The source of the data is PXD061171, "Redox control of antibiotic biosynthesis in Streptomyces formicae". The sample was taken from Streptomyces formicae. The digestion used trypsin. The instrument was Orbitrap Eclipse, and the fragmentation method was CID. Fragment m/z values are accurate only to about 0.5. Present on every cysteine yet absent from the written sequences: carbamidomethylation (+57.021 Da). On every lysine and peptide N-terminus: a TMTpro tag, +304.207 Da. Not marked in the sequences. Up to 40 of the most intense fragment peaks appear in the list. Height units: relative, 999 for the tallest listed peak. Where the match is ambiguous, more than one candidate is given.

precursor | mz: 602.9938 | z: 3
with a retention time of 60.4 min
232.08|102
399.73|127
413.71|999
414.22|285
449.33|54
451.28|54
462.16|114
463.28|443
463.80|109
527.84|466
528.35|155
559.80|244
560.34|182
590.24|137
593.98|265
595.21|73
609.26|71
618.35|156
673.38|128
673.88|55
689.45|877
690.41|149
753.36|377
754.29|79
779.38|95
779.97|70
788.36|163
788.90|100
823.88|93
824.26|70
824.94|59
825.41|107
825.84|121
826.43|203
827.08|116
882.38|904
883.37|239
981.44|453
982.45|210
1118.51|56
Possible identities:
  ISIAHVEYQTEGR, probability 99%
Formula: C73[13C]7H128N20[15N]2O25
Calculated monoisotopic mass: 1805.9597 Da
Bonds covered: 8 of 12
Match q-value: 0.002
Species: Streptomyces formicae
Specificity: one end was not made by the enzyme
Order not fixed by the main ion series: I1-I3, T10-E11, G12-R13
Identified fragments:
232.08|102 <y2>
399.73|127 <n/a>
413.71|999 <b5 2+>
414.22|285 <n/a>
449.33|54 <n/a>
451.28|54 <n/a>
462.16|114 <y4>
463.28|443 <b6 2+>
463.80|109 <n/a>
527.84|466 <b7 2+>
528.35|155 <n/a>
559.80|244 <y9 2+>
560.34|182 <n/a>
590.24|137 <y5>
593.98|265 <n/a>
595.21|73 <n/a>
609.26|71 <b8 2+>
618.35|156 <b3>
673.38|128 <b9 2+>
673.88|55 <n/a>
689.45|877 <b4>
690.41|149 <b4 iso1>
753.36|377 <y6>
754.29|79 <y6 iso1>
779.38|95 <b11-H2O 2+>
779.97|70 <n/a>
788.36|163 <b11 2+>
788.90|100 <n/a>
823.88|93 <n/a>
824.26|70 <n/a>
824.94|59 <n/a>
825.41|107 <n/a>
825.84|121 <n/a>
826.43|203 <b5>
827.08|116 <n/a>
882.38|904 <y7>
883.37|239 <y7 iso1>
981.44|453 <y8>
982.45|210 <y8 iso1>
1118.51|56 <y9>